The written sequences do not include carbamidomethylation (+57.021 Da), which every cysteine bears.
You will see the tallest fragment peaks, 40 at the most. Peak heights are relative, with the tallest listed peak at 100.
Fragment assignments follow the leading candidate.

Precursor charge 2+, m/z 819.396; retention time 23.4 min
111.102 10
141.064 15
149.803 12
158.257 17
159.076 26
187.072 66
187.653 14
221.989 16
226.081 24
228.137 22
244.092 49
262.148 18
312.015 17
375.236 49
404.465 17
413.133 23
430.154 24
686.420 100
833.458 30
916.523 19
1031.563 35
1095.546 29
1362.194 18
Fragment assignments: {"686.420": "y_6", "187.072": "b_2", "244.092": "int EN", "375.236": "y_3", "833.458": "y_7", "1095.546": "y_9", "159.076": "a_2", "226.081": "int EN-H2O", "430.154": "b_4", "413.133": "b_4-NH3", "916.523": "y_8-CH4SO", "262.148": "y_2"}
Likeliest peptide: GEENIDFM[+15.9949]PTILSR
Probability: 99%
Bond coverage: 7 of 13
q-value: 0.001
Precursor neutral mass: 1636.777 Da

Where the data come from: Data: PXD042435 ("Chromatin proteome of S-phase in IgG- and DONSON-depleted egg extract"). Sample: Xenopus laevis. Replicating chromatin from Xenopus laevis egg extract was isolated in mid S-phase to test the role of DONSON in DNA replication. Extract was immunodepleted with control IgG or DONSON antibodies, and the chromatin proteome was analysed by mass spectrometry after gel fractionation. Sample details: material: egg extract replicating chromatin; fraction: band 06. Proteins were proteolysed with trypsin. Instrument: Orbitrap Fusion Lumos.